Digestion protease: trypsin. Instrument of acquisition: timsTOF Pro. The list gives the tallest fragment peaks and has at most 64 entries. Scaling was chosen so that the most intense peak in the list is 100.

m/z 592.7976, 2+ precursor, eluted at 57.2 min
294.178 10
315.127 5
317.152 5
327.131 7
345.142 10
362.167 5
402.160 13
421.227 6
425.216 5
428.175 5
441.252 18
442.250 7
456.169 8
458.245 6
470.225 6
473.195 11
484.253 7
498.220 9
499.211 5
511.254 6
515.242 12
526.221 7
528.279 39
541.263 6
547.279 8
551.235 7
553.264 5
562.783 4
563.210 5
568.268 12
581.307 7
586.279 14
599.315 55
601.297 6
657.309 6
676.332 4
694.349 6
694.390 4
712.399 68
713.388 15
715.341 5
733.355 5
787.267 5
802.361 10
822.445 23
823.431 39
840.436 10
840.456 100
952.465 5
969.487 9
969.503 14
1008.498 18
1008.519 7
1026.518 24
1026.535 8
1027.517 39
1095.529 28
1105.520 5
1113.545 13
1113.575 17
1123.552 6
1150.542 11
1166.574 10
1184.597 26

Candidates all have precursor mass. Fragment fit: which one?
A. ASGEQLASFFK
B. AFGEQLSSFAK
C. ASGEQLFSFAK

The peptide is ASGEQLASFFK (A). Match counts for b and y ions: 13 for A, 2 for B and 10 for C.

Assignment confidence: 99%
Peak assignments: y2 (294.18), internal GEQ (315.13), b4-H2O (327.13), b4 (345.14), internal SGEQ (402.16), y3 (441.25), b5-NH3 (456.17), b5 (473.20), y4-NH3 (511.25), y4 (528.28), b6-H2O (568.27), y5-H2O (581.31), b6 (586.28), y5 (599.32), b7 (657.31), y6-H2O (694.39), y6 (712.40), y7-H2O (822.45), y7-NH3 (823.43), y7 (840.46), y8-NH3 (952.47), y8 (969.50), y9-H2O (1008.52), y9 (1026.52), y10-H2O (1095.53), y10 (1113.55)